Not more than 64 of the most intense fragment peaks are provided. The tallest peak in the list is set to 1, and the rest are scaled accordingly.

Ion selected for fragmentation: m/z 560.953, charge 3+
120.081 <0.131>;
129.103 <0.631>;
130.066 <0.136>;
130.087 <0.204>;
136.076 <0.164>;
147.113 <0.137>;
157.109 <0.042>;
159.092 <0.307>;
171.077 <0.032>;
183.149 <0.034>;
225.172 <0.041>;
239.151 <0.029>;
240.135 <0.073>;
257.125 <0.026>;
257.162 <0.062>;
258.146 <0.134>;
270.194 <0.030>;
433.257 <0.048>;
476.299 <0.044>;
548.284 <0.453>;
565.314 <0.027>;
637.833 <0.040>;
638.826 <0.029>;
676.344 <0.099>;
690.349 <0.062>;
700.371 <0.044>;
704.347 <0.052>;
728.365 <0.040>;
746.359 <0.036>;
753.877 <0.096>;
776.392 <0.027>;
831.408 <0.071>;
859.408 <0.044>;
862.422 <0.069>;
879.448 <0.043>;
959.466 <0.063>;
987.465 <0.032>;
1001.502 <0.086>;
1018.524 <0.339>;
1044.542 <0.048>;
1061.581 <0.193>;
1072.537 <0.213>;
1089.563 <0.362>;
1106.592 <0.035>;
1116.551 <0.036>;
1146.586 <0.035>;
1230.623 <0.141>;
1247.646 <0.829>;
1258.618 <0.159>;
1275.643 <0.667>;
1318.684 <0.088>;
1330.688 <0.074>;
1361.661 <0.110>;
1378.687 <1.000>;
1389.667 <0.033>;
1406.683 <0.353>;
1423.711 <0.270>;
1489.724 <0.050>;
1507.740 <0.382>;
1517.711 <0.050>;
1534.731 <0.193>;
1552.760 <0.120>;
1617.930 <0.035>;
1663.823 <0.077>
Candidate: RLYDQWRAWMQK (0.99)
Intensity explained: 70% | Bond coverage: 10 of 11 | Protein: Cytokine receptor-like factor 1 (CRLF1, O75462) | Residues the ladder does not order: R1-L2
Peak annotations: {"129.103": "y1-H2O", "130.087": "y1-NH3", "136.076": "Imm-Y", "147.113": "y1", "159.092": "Imm-W", "257.162": "y2-H2O", "258.146": "y2-NH3", "270.194": "b2", "433.257": "b3", "548.284": "b4", "676.344": "b5", "753.877": "y11-H2O(2+)", "862.422": "b6", "1001.502": "b7-NH3", "1018.524": "b7", "1072.537": "b8-NH3", "1089.563": "b8", "1116.551": "y8-NH3", "1247.646": "a9", "1258.618": "b9-NH3", "1275.643": "b9", "1378.687": "a10", "1389.667": "b10-NH3", "1406.683": "b10", "1517.711": "b11-NH3", "1534.731": "b11"}

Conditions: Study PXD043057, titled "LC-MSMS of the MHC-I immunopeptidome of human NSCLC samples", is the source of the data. The sample material stems from Homo sapiens. Recorded for this sample: material: lung tumor tissue; clinical group: non-small cell lung carcinoma; extract: MHC class I immunoprecipitation (W6/32), eluted peptides. The peptides under study were measured in the absence of a protease digestion step. Acquisition instrument: orbitrap.